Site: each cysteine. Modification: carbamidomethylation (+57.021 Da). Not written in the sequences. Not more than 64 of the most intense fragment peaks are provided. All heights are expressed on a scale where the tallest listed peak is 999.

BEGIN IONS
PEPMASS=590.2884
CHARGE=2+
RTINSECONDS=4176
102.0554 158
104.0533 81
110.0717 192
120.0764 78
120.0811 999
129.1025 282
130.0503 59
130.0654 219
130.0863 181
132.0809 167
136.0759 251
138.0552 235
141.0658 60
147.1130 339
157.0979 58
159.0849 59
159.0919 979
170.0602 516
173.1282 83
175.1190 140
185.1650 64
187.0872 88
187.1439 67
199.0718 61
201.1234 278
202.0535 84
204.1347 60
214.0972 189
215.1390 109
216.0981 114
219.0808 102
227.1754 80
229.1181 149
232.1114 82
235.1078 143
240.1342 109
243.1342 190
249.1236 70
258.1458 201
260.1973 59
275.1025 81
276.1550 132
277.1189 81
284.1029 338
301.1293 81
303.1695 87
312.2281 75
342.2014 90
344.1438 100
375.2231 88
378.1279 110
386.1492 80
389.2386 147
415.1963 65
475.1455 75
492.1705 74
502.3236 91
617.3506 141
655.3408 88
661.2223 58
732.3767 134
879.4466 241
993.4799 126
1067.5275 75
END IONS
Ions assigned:
- 120.0811: immonium F
- 159.0919: immonium W
- 147.1130: y1
- 284.1029: b2-NH3
- 129.1025: y1-H2O
- 201.1234: internal DL-CO
- 879.4466: y7
- 258.1458: y2-H2O
- 243.1342: internal LE
- 130.0863: y1-NH3
- 102.0554: immonium E
- 229.1181: internal DL
- 389.2386: y3
- 617.3506: y5
- 732.3767: y6
- 276.1550: y2
- 993.4799: y8
- 378.1279: internal FDD
- 215.1390: internal LE-CO
- 344.1438: internal DDL
- 502.3236: y4
- 342.2014: internal DLL
- 301.1293: b2
- 227.1754: internal LL
- 492.1705: internal NFDD
- 661.2223: b5-NH3
Rank 1: WNFDDLLEK
Match confidence: 99%
Competing matches: none
Modified residues: none | Calculated mass: 1178.5608 Da | Precursor error: +1.2 ppm | Share of listed intensity explained: 58% | Bonds covered: 8 of 8 | Measured neutral mass: 1178.562 Da | Residues whose order the peaks leave open: none

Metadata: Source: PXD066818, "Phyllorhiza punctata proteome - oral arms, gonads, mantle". Proteomic profiling of the invasive, bloom-forming jellyfish Phyllorhiza punctata across three tissues (oral arms, gonads, mantle) from aquarium-maintained adult specimens, integrated with transcriptome data to describe tissue-specific functions, venom components such as jellyfish toxins and phospholipase A2, and antimicrobial peptide candidates. One run per tissue. Tissues lysed in SDT buffer with sonication and heating, FASP with urea, iodoacetamide alkylation, trypsin digestion, desalting; nanoLC C18 (25 cm) 90 min gradient, Q Exactive HF positive mode, data-dependent top-15; spectral counting. Sample details: organism: Phyllorhiza punctata; material: oral arms; setting: aquarium-maintained adults. Protein cleavage by trypsin. The instrument used was Q Exactive HF.